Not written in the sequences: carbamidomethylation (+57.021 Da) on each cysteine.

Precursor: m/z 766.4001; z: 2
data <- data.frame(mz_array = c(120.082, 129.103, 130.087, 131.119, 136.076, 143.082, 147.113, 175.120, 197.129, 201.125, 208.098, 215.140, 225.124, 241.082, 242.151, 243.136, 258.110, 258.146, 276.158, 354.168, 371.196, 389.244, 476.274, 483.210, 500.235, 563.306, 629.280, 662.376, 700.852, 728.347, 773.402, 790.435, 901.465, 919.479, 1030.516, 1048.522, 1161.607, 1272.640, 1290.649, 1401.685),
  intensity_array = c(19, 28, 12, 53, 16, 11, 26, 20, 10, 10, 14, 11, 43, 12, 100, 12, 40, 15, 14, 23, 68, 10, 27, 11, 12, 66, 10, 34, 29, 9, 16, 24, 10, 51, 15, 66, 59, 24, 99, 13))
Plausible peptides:
  IQELEEQVSSLEK 99%
Modifications: none
Elemental formula: C65H110N16O26
Precursor error: +5.2 ppm
Share of listed intensity explained: 84%
Bond coverage: 11 of 12
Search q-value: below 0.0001
Neutral mass: 1530.786 Da
Assignments: [(129.10, "y1-H2O"), (130.09, "y1-NH3"), (147.11, "y1"), (201.13, "internal-SL"), (215.14, "internal-EL-CO"), (225.12, "b2-NH3"), (242.15, "b2"), (243.14, "internal-EL"), (258.11, "internal-QE"), (258.15, "y2-H2O"), (276.16, "y2"), (354.17, "b3-NH3"), (371.20, "b3"), (389.24, "y3"), (476.27, "y4"), (500.24, "internal-QELE"), (563.31, "y5"), (662.38, "y6"), (700.85, "y12-H2O^2"), (773.40, "y7-NH3"), (790.44, "y7"), (901.47, "y8-H2O"), (919.48, "y8"), (1030.52, "y9-H2O"), (1048.52, "y9"), (1161.61, "y10"), (1272.64, "y11-H2O"), (1290.65, "y11"), (1401.69, "y12-NH3")]

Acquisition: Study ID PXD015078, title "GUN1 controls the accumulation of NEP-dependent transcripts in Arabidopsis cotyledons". The biological material was derived from Arabidopsis thaliana. Sample conditions: strain: Col-0; genotype: wild type; material: seedlings (cotyledons); treatment: none (no lincomycin); time: 6 days after sowing; extract: soluble protein fraction. The proteins had been digested by trypsin. The spectra were recorded on Q Exactive.